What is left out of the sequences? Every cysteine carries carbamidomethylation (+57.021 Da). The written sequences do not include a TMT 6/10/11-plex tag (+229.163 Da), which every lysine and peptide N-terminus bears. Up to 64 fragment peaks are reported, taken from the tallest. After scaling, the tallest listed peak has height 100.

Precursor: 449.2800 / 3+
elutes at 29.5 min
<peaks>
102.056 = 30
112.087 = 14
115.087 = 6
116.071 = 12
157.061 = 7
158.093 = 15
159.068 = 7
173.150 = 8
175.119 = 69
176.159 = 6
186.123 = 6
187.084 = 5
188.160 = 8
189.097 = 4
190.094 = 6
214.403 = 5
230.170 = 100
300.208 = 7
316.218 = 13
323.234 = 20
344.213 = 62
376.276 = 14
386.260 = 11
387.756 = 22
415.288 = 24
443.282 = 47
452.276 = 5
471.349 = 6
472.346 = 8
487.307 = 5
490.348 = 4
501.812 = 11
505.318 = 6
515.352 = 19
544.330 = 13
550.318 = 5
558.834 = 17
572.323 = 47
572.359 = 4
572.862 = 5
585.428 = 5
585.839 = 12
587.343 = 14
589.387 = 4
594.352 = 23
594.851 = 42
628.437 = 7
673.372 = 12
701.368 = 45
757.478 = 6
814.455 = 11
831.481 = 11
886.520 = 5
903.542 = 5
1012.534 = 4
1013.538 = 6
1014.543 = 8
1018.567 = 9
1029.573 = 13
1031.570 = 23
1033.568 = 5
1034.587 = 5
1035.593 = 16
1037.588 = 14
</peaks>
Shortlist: {"NVEELKR": "99%"}
Modified residues: only the fixed ones
Molecular formula: C53[13C]8H106N14[15N]2O17
Theoretical neutral mass: 1344.8131 Da
Precursor mass error: +3.8 ppm
Share of listed intensity explained: 61%
Cleavages seen: 6 of 6
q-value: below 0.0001
Source protein: Laminin subunit beta-1 (Lamb1, P02469)
Position in protein: 1654-1660
Taxon: Mus musculus
Precursor neutral mass: 1344.818 Da
Matched peaks:
230.170  tag ion
175.119  y1
344.213  b1
443.282  b2
572.323  b3
701.368  b4
102.056  imm(E)
415.288  a2
387.756  y4 2+
323.234  y3 2+
515.352  y2-NH3
158.093  y1-NH3
112.087  imm(R-NH3)
544.330  a3
316.218  a1
673.372  a4
814.455  b5
501.812  y6 2+
628.437  y3-NH3
757.478  y4-NH3
471.349  int(LK)
452.276  y5 2+
903.542  y5
886.520  y5-NH3

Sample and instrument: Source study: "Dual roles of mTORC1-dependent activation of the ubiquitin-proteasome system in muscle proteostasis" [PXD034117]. The sample originates from Mus musculus. Sample conditions: material: skeletal muscle. The peptides come from proteins digested with trypsin. Instrument for these spectra: Q Exactive HF.